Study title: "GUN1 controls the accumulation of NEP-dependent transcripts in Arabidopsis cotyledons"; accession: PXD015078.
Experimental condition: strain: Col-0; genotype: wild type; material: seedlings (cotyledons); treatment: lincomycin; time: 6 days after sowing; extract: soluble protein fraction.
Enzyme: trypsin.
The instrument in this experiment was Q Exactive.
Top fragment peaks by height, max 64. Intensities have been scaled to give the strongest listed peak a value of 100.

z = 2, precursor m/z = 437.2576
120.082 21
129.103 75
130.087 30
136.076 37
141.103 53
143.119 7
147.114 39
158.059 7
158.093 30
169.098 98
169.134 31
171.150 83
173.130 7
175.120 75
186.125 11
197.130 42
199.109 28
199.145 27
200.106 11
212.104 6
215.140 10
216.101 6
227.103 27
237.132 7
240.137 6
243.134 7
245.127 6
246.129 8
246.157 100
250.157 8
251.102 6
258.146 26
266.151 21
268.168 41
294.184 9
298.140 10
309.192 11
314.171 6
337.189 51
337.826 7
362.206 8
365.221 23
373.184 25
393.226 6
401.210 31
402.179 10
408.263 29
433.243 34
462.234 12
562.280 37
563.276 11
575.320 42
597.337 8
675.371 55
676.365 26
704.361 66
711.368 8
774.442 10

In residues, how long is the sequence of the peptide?
8 residues in total.

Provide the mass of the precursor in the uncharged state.
Evaluating 2 × (m/z − 1.00728) gives 872.501 Da.

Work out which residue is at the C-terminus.
K, lysine.

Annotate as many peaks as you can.
147.114	y1 +K
362.206	y3 +SQ
433.243	y4 +A
675.371	y6 +LE
774.442	y7 +V
199.145	b2 +VV
129.103	y1-H2O
130.087	y1-NH3
258.146	y2-NH3
171.150	a2
314.171	LEA internal

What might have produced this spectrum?
* VVLEASQK, probability 0.99

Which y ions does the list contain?
y1, y3, y4, y6 and y7.